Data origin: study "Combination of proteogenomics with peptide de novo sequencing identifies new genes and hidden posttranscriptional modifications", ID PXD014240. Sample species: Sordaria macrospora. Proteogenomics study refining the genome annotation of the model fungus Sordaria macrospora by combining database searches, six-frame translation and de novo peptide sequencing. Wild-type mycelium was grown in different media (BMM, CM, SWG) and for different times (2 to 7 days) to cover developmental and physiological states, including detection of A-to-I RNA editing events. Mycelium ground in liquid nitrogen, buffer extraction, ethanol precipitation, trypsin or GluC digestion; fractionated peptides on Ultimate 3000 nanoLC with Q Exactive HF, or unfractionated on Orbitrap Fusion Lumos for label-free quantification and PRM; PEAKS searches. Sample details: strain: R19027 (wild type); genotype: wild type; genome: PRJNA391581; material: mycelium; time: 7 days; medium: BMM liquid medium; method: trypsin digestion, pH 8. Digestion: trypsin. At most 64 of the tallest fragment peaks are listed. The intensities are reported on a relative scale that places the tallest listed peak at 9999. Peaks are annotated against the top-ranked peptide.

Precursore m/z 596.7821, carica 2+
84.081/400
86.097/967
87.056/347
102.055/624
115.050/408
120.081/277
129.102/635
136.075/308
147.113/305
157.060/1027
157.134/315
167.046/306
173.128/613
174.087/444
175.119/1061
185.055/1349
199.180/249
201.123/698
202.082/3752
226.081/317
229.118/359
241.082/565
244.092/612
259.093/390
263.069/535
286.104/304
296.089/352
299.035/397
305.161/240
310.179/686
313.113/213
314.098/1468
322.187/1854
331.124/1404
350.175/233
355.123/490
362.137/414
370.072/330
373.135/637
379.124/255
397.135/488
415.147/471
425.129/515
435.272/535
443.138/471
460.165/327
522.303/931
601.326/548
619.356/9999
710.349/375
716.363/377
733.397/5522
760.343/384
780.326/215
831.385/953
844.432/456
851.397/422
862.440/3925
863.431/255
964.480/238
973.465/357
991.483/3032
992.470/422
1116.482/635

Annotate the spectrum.
- 175.119: y(1) +R
- 322.187: y(2) +F
- 435.272: y(3) +I
- 522.303: y(4) +S
- 619.356: y(5) +P
- 310.179: y(5)^2
- 733.397: y(6) +N
- 862.440: y(7) +E
- 991.483: y(8) +E
- 202.082: b(2) +SN
- 331.124: b(3) +E
- 460.165: b(4) +E
- 305.161: y(2)-NH3
- 844.432: y(7)-H2O
- 973.465: y(8)-H2O
- 185.055: b(2)-NH3
- 313.113: b(3)-H2O
- 314.098: b(3)-NH3
- 443.138: b(4)-NH3
- 174.087: a(2)
- 173.128: int. SI-CO
- 201.123: int. SI
- 226.081: int. NE-H2O
- 241.082: int. EE-H2O
- 244.092: int. NE
- 259.093: int. EE
- 355.123: int. NEE-H2O
- 373.135: int. NEE
- 86.097: imm. L/I
- 87.056: imm. N
- 102.055: imm. E
- 120.081: imm. F

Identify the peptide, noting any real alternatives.
SNEENPSIFR
Match confidence: 99%